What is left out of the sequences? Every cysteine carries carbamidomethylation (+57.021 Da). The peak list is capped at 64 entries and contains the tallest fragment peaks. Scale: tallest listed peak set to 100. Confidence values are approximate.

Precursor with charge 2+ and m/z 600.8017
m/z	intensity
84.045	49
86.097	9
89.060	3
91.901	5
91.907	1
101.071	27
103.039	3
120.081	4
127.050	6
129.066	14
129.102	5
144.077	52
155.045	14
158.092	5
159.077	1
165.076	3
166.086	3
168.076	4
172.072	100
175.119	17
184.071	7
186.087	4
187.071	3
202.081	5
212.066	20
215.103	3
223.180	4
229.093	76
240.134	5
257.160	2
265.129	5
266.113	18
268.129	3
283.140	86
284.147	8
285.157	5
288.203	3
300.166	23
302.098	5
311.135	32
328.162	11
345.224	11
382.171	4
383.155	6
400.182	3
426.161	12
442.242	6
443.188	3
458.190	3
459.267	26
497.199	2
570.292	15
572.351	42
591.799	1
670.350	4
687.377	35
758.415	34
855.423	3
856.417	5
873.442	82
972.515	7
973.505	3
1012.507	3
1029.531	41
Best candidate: (+43.01)-QGVDADINGLR
Confidence: 99%
Modified residues: carbamylation on the N-terminus
Formula: C48H81N17O19
Precursor mass error: -0.5 ppm
Intensity explained: 76%
Bond coverage: 10 of 10
Neutral mass: 1199.589 Da
Annotation: 175.119 is y1 +R | 288.203 is y2 +L | 345.224 is y3 +G | 459.267 is y4 +N | 572.351 is y5 +I | 687.377 is y6 +D | 758.415 is y7 +A | 873.442 is y8 +D | 972.515 is y9 +V | 1029.531 is y10 +G | 172.072 is b1 +(+43.01)-Q | 229.093 is b2 +G | 328.162 is b3 +V | 443.188 is b4 +D | 158.092 is y1-NH3 | 442.242 is y4-NH3 | 670.350 is y6-NH3 | 855.423 is y8-H2O | 856.417 is y8-NH3 | 1012.507 is y10-NH3 | 212.066 is b2-NH3 | 311.135 is b3-NH3 | 426.161 is b4-NH3 | 497.199 is b5-NH3 | 144.077 is a1 | 300.166 is a3 | 591.799 is precursor-H2O²⁺ | 159.077 is internal DA-CO | 187.071 is internal DA | 215.103 is internal VD | 285.157 is internal ING | 302.098 is internal DAD | 400.182 is internal DING | 84.045 is imm Q-NH3 | 86.097 is imm L/I | 101.071 is imm Q

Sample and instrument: Organism(s): Homo sapiens. The digesting enzyme was trypsin. The spectra were recorded with HCD fragmentation.